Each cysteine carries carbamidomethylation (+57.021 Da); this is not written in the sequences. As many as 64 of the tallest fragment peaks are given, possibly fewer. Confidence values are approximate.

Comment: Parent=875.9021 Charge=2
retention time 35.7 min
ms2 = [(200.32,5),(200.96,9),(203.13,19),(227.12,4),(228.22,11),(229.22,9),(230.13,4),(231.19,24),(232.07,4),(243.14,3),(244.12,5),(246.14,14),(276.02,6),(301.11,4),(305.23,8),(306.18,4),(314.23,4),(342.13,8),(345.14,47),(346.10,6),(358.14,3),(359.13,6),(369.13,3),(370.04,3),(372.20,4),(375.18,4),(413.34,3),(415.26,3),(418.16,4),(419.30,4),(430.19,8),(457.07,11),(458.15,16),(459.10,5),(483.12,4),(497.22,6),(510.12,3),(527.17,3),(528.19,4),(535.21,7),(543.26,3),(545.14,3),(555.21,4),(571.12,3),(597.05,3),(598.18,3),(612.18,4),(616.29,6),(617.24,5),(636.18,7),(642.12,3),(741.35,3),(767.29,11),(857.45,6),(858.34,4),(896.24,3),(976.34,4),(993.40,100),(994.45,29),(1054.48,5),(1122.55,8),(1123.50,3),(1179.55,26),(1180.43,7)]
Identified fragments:
276.02,y_2 +TR
375.18,y_3 +V
535.21,y_4 +C
636.18,y_5 +T
767.29,y_6 +M
896.24,y_7 +E
993.40,y_8 +P
497.22,y_8^2
1122.55,y_9 +E
1179.55,y_10 +G
231.19,b_2 +VM
345.14,b_3 +N
458.15,b_4 +I
358.14,y_3-NH3
976.34,y_8-NH3
555.21,b_5-NH3
612.18,b_6-NH3
741.35,b_7-NH3
203.13,a_2
430.19,a_4
459.10,b_4+i
994.45,y_8+i
1123.50,y_9+i
1180.43,y_10+i
Shortlist:
#1 VMNINGEPEMTCVTR (near certain, 99%)
Mods: only the fixed ones; Matched intensity: 64%; Bonds covered: 12 of 14; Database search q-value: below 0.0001; Protein match: Coproporphyrinogen III oxidase (cgoX, P32397); Measured neutral mass: 1749.790 Da; Order not shown by the fragments: V1-M2, T14-R15

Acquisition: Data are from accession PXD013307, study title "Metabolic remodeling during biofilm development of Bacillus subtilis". Taxonomy: Bacillus subtilis subsp. subtilis NCIB 3610 = ATCC 6051 = DSM 10. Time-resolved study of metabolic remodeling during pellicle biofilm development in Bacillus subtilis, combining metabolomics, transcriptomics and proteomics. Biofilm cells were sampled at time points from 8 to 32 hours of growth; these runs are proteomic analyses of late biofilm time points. The proteins were cleaved with trypsin. For these spectra the fragmentation method was HCD. Fragments were measured at unit resolution, so match them within 0.5 m/z.